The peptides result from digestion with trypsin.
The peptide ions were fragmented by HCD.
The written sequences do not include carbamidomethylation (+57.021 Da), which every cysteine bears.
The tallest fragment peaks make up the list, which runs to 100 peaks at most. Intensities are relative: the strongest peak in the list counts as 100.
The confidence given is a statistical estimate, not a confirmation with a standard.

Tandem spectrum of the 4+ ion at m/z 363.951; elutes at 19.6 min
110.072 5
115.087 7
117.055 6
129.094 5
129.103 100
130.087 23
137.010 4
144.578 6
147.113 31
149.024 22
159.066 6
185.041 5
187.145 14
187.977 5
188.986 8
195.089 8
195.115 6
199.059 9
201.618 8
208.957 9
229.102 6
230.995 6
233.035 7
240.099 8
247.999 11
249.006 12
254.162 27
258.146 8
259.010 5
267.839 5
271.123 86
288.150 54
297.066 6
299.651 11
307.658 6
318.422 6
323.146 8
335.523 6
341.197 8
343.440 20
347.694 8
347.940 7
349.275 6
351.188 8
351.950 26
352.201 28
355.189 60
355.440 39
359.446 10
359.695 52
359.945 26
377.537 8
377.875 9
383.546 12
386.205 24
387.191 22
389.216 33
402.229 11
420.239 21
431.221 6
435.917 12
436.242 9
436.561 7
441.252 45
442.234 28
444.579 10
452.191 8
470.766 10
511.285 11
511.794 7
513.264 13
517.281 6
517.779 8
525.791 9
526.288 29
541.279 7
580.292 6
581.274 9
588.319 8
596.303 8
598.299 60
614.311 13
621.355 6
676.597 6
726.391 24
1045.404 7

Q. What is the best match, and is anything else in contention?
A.
1. MRPQTLKGHQEK (0.99)

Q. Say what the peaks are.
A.
| m/z | ion |
|---|---|
| 147.11 | y1 |
| 541.28 | y4 |
| 598.30 | y5 |
| 299.65 | y5 2+ |
| 726.39 | y6 |
| 420.24 | y7 2+ |
| 470.77 | y8 2+ |
| 389.22 | y10 3+ |
| 441.25 | y11 3+ |
| 288.15 | b2 |
| 144.58 | b2 2+ |
| 513.26 | b4 |
| 614.31 | b5 |
| 307.66 | b5 2+ |
| 129.10 | y1-H2O |
| 130.09 | y1-NH3 |
| 258.15 | y2-H2O |
| 386.21 | y3-H2O |
| 387.19 | y3-NH3 |
| 580.29 | y5-H2O |
| 581.27 | y5-NH3 |
| 525.79 | y9-H2O 2+ |
| 526.29 | y9-NH3 2+ |
| 271.12 | b2-NH3 |
| 596.30 | b5-H2O |
| 355.19 | b6-H2O 2+ |
| 359.45 | parent-H2O 4+ |
| 359.70 | parent-NH3 4+ |
| 195.09 | internal-GH |
| 254.16 | internal-RP |
| 323.15 | internal-GHQ |
| 452.19 | internal-GHQE |
| 110.07 | immonium H |
| 359.95 | parent-NH3 4+ isotope |

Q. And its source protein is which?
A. Epidermal growth factor receptor kinase substrate 8-like protein 2 (EPS8L2, Q9H6S3), residues 180 to 191.

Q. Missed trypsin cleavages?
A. Cleavage was missed after K7, for a total of 1.

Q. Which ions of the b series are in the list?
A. b2, b4 and b5.

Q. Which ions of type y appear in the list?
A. y1, y4, y5, y6, y7, y8, y10 and y11.